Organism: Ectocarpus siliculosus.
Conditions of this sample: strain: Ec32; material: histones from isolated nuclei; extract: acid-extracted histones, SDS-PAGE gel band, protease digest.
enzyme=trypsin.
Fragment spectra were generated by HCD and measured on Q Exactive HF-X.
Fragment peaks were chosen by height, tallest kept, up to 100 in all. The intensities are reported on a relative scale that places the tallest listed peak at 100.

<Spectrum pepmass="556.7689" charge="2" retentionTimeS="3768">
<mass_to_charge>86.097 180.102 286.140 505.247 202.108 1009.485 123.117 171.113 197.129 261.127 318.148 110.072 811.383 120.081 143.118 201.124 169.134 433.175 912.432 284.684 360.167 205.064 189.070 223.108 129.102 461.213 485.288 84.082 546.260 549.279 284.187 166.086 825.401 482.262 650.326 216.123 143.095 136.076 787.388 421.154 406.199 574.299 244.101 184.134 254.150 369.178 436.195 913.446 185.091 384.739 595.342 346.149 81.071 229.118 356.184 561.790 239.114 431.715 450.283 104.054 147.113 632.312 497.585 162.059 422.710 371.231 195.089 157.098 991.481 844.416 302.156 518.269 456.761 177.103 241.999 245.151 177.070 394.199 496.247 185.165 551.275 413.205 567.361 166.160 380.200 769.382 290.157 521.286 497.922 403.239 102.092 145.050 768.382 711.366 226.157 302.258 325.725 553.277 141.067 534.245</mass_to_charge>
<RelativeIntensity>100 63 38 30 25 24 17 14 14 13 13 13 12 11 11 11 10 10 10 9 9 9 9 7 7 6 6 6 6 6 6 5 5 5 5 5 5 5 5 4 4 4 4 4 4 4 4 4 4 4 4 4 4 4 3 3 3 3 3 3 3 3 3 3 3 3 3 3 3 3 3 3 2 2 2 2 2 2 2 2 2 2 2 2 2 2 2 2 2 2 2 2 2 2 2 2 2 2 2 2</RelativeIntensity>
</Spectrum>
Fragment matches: 86.097 -> immonium L/I; 261.127 -> y2-NH3; 811.383 -> y6; 189.070 -> b2; 129.102 -> y1-H2O; 84.082 -> immonium K-NH3; 136.076 -> immonium Y; 421.154 -> int. PYC(cam); 406.199 -> y6++; 104.054 -> immonium M; 147.113 -> y1; 302.156 -> b3; 551.275 -> y4; 534.245 -> y4-NH3
Suggested sequence: MGIPYC(cam)IMK
Estimated probability: 80%
Lower-ranked matches: n/a
Measured neutral mass: 1111.523 Da